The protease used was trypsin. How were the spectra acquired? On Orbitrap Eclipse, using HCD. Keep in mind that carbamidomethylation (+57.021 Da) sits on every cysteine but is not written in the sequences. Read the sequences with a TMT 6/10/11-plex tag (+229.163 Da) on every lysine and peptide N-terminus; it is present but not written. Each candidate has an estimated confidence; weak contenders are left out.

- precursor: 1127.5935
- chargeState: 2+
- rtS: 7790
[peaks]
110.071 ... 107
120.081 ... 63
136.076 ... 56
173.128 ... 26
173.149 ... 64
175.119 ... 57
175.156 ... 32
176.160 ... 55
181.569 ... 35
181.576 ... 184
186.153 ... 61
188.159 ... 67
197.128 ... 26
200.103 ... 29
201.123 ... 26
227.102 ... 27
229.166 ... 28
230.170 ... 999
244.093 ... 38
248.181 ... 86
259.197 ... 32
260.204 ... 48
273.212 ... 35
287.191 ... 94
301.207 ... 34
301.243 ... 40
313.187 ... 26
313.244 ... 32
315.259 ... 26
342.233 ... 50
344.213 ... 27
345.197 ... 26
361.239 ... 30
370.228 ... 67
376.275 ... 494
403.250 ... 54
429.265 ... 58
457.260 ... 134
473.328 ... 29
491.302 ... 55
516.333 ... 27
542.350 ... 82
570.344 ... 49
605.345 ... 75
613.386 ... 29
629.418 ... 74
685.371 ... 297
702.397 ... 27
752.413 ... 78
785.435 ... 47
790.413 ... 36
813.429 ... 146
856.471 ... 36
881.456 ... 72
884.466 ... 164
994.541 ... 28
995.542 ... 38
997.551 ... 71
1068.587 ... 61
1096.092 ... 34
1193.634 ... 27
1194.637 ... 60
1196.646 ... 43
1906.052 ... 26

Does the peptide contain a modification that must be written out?
Modified: yes (oxidation on M2).

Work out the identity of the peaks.
376.275 y1; 491.302 y2; 605.345 y3; 752.413 y4; 881.456 y5; 994.541 y6; 1193.634 y8; 287.191 b1; 370.228 b2-CH4SO; 457.260 b3-CH4SO; 570.344 b4-CH4SO; 685.371 b5-CH4SO; 813.429 b6-CH4SO; 884.466 b7-CH4SO; 997.551 b8-CH4SO; 1068.587 b9-CH4SO; 1196.646 b10-CH4SO; 259.197 a1; 313.187 int(QAL); 120.081 immonium F; 230.170 cleaved tag

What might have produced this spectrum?
1. GM(ox)SIDQALAQLEFNDK: 99%